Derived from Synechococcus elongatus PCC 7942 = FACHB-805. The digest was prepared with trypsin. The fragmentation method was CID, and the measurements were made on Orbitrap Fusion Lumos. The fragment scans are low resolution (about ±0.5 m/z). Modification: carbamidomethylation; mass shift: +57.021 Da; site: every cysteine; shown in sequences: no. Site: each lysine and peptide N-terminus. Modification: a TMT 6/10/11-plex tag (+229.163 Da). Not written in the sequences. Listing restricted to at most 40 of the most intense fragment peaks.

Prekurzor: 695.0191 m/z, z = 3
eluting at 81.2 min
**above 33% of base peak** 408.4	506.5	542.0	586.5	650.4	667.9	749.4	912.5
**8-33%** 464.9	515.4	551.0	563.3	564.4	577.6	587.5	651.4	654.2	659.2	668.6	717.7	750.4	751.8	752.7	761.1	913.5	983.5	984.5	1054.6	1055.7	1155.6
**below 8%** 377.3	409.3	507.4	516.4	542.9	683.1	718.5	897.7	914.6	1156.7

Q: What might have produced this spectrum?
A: YGLHDLTAAYVSWSDR (near certain)

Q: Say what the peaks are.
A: 377.3 y3; 408.4 b5^2; 464.9 b6^2; 515.4 b7^2; 542.0 b8-H2O^2; 551.0 b8^2; 563.3 y4; 564.4 y4 M+1; 577.6 b9-H2O^2; 586.5 b9^2; 650.4 y5; 651.4 y5 M+1; 659.2 b10-H2O^2; 667.9 b10^2; 717.7 b11^2; 749.4 y6; 750.4 y6 M+1; 761.1 b12^2 or y13^2; 897.7 b14^2; 912.5 y7; 913.5 y7 M+1; 983.5 y8; 984.5 y8 M+1; 1054.6 y9; 1055.7 y9 M+1; 1155.6 y10; 1156.7 y10 M+1

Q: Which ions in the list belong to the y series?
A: y3, y4, y5, y6, y7, y8, y9 and y10.

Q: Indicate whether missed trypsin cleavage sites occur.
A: No missed cleavages.

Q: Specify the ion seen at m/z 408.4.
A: The ion at m/z 408.4 is b5^2, corresponding to the first 5 residues (YGLHD), charge 2+.

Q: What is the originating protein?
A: Flavoprotein (Synpcc7942_1810, Q31M79), residues 244 to 259 (not unique: other genes encoding it, 1).